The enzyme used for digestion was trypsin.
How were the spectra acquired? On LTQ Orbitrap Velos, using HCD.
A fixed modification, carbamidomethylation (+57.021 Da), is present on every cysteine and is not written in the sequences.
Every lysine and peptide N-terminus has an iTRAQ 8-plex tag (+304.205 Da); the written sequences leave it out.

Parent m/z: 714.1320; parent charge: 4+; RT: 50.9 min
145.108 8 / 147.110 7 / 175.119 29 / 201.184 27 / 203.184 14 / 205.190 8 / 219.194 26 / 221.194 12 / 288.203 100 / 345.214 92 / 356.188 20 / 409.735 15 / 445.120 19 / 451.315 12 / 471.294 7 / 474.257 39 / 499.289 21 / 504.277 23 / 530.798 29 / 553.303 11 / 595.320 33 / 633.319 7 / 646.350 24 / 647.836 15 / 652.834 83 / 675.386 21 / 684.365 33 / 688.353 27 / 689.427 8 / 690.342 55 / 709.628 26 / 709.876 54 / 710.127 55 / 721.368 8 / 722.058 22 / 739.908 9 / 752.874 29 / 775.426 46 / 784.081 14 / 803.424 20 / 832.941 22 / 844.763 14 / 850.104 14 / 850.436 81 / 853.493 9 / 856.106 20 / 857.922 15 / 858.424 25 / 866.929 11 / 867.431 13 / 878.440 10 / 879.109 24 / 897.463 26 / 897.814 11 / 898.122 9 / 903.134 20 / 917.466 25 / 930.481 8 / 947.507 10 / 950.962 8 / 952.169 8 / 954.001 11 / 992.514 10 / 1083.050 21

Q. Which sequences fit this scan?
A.
* RLDEELEDAEKNLGESEIR: 0.99

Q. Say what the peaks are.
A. y1 (175.119), y2 (288.203), b3(2+) (345.214), b4(2+) (409.735), b5(2+) (474.257), y4 (504.277), b6(2+) (530.798), b7(2+) (595.320), y5 (633.319), b11(3+) (646.350), b8(2+) (652.834), y9(2+) (675.386), b12(3+) (684.365), b9(2+) (688.353), b3 (689.427), y6 (690.342), prec-H2O(4+) (709.628), prec-NH3(4+) (709.876), prec-NH3(4+) iso1 (710.127), b13(3+) (722.058), y10(2+) (739.908), b10(2+) (752.874), y11(2+) (775.426), b15(3+) (784.081), y7 (803.424), y12(2+) (832.941), b17(3+) (856.106), y13(2+) (897.463), y8 (917.466), b5-NH3 (930.481), b5 (947.507), y14(2+) (954.001), y16(2+) (1083.050)